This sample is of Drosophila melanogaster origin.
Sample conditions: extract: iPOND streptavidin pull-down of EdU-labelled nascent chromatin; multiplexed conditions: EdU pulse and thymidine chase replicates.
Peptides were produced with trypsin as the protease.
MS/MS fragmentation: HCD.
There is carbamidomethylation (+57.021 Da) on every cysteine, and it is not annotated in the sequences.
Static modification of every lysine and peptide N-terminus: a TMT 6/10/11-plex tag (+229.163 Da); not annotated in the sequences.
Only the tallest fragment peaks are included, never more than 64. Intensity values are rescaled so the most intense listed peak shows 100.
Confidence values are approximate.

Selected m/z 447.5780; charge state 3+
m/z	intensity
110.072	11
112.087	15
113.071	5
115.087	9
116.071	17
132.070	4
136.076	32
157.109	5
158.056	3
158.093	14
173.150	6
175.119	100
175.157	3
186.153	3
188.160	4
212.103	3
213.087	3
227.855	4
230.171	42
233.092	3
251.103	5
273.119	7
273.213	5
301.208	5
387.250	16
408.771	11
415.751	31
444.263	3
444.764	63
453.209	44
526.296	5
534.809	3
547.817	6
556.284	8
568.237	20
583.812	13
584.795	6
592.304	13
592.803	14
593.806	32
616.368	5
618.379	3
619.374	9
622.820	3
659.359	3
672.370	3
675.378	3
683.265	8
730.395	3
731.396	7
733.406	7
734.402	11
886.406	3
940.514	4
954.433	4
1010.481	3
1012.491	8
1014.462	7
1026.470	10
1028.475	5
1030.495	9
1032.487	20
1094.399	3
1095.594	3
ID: AKDDYDR (confidence 0.99)
PTMs: only the fixed ones; Molecular formula: C52[13C]8H95N13[15N]2O19; Explained intensity: 53%; Backbone bonds with an ion: 6 of 6; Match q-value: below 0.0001; From protein: High mobility group protein D (HmgD, Q05783); Protein positions: 59-65; Order taken from the database: none
Assignments: R-NH3 immonium (112.087) | Y immonium (136.076) | y1-H2O (157.109) | y1-NH3 (158.093) | y1 (175.119) | whole tag (230.171) | y2-NH3 (273.119) | a1 (273.213) | b1 (301.208) | b3^2 (387.250) | b4^2 (444.764) | y3 (453.209) | b5^2 (526.296) | y4 (568.237) | b6^2 (583.812) | y5 (683.265)